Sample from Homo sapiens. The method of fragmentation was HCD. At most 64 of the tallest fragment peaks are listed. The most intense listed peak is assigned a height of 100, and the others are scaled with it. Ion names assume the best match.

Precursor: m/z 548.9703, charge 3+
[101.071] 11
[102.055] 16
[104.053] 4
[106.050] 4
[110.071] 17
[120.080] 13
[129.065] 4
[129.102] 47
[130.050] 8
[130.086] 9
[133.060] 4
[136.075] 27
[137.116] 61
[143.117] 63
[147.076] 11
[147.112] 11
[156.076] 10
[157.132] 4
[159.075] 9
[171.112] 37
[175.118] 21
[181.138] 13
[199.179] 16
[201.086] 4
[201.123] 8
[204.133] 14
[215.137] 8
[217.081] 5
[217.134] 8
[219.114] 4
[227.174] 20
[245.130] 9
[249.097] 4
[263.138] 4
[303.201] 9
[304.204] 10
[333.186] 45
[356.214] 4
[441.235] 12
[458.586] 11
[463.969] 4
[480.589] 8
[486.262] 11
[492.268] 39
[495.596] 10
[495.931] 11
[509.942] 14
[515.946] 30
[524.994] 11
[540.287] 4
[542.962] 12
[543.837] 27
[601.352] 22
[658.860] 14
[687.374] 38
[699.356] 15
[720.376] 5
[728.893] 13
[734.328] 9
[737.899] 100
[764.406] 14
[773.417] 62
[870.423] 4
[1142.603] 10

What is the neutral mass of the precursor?
1643.889 Da, which is the difference m/z − 1.00728 multiplied by 3.

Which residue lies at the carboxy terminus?
Arginine (R)

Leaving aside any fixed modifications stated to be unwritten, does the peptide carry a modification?
No, nothing to report.

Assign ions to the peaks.
y1 +R at 175.12; y3 +SA at 333.19; y9 2+ at 543.84; y10 2+ +D at 601.35; y11 2+ +D at 658.86; y12 2+ +G at 687.37; y12 3+ at 458.59; y13 2+ +T at 737.90; y13 3+ at 492.27; y14 2+ +A at 773.42; y14 3+ at 515.95; b2 +VA at 171.11; b9 2+ at 486.26; y13-H2O 2+ at 728.89; y14-H2O 2+ at 764.41; a2 at 143.12; p-H2O 3+ at 542.96; internal TG at 159.08; internal II-CO at 199.18; internal II at 227.17

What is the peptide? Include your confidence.
VATGDDKKRIIDSAR
Confidence: 99%
Other candidates: none in contention